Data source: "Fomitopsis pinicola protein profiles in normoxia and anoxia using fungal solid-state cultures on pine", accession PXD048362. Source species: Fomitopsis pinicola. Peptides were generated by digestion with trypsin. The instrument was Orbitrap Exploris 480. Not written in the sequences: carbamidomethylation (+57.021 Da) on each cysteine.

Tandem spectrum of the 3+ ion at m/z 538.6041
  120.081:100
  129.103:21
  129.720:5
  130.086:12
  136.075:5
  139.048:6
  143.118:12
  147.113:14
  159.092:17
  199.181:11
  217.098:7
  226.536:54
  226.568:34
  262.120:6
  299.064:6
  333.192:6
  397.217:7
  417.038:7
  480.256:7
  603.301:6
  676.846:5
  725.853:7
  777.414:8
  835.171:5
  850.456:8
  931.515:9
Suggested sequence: FNGGGHINHSLFWK
Reliability: good
Alternative assignments: none
Mods: none
Chemical formula: C76H104N22O18
Theoretical neutral mass: 1612.7899 Da
Stretches of unproven order: F1-N2, G3-L11
Annotation: {"imm. F": 120.081, "y1-H2O": 129.103, "y1-NH3": 130.086, "y1": 147.113, "imm. W": 159.092, "b2": 262.120, "y2": 333.192, "y3": 480.256, "y12(2+)": 676.846}